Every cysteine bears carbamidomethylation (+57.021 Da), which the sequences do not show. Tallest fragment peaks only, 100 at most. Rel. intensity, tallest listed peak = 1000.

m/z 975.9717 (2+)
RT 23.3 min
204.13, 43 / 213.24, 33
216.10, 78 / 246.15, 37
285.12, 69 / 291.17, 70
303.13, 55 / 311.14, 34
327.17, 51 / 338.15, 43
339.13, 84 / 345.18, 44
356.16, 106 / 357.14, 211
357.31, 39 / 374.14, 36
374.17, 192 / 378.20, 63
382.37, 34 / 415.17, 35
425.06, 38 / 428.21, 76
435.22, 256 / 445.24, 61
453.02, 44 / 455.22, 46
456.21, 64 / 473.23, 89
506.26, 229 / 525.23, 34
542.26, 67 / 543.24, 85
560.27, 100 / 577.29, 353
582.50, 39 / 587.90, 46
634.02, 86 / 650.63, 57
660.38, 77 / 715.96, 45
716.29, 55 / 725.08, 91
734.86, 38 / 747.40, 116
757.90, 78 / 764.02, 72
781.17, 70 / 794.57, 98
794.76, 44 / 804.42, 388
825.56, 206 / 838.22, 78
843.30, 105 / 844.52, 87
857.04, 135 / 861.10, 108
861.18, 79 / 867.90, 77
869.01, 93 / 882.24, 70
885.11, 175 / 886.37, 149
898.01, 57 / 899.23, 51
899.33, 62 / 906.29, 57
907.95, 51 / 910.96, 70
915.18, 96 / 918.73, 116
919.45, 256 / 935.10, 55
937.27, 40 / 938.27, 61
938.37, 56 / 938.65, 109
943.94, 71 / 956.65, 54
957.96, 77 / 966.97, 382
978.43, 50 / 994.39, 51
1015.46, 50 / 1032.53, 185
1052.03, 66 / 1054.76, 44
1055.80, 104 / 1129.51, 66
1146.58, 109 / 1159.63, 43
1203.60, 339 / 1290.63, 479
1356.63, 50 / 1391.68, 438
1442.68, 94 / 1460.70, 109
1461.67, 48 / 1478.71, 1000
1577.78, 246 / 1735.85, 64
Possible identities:
  QSSAVSTSGNLN(+0.98)GGIAAGSSGK (99%)
Molecular formula: C77H131N25O34
Matched intensity: 59%
Cleavages seen: 18 of 21
Protein: Set1/Ash2 histone methyltransferase complex subunit ASH2 (ASH2L, Q9UBL3)
Residues: 273-294
Neutral mass: 1949.929 Da
Residues the ladder does not order: Q1-S2, G14-I15, G21-K22
Explained peaks:
y2	204.13
y3	291.17
y4	378.20
y5	435.22
y6	506.26
y7	577.29
y9	747.40
y10	804.42
y11	919.45
y12	1032.53
y13	1146.58
y14	1203.60
y15	1290.63
y16	1391.68
y17	1478.71
y18	1577.78
y20	1735.85
b2	216.10
b3	303.13
b4	374.17
b5	473.23
b6	560.27
y17-H2O	1460.70
y17-NH3	1461.67
b3-H2O	285.12
b4-H2O	356.16
b4-NH3	357.14
b5-H2O	455.22
b5-NH3	456.21
b6-H2O	542.26
b6-NH3	543.24
b11-NH3	1015.46
b12-H2O	1129.51
a5	445.24
precursor-H2O²⁺	966.97
SSAV internal	345.18

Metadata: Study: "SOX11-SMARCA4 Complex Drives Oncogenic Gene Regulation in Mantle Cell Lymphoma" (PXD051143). The sample originates from Homo sapiens. Experimental condition: strain: JVM2; material: nuclear protein extract; genotype: BioID2-SOX11 fusion; treatment: doxycycline 0.1 ug/mL and biotin 50 uM; time: 24 h; extract: streptavidin pull-down of biotinylated proteins. Proteins were cut into peptides with trypsin. Note that the data were acquired on Orbitrap Fusion Lumos with HCD fragmentation.